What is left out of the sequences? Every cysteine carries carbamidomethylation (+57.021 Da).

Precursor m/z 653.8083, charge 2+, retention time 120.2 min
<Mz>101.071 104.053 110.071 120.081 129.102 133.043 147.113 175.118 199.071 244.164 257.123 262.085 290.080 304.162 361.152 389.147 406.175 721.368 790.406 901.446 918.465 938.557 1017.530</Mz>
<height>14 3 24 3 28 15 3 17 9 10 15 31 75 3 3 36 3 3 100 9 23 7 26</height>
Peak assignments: 175.118 [y1+], 304.162 [y2+], 790.406 [y6+], 918.465 [y7+], 1017.530 [y8+], 290.080 [b2+], 389.147 [b3+], 901.446 [y7-NH3+], 133.043 [a1+], 262.085 [a2+], 361.152 [a3+], 101.071 [immonium Q], 120.081 [immonium F]
Interpretation: CEVQPLFEER
Confidence: firm
Other contenders: none close
Modifications: only the fixed ones | Elemental formula: C56H87N15O19S | Intensity explained: 77% | Backbone bonds with an ion: 5 of 9 | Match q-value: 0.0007 | Protein match: aminomethyltransferase (gcvT-I, Q88P67) | Position in protein: 136-145 | Protein's organism: Pseudomonas putida

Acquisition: The biological material was derived from Pseudomonas putida KT2440. Sample details: strain: PaW85 (KT2440 isogenic); material: whole cells; genotype: rluA deletion; medium: M9 glucose + casamino acids; time: mid-log phase. Proteins were cut into peptides with trypsin. These spectra were measured on LTQ Orbitrap XL.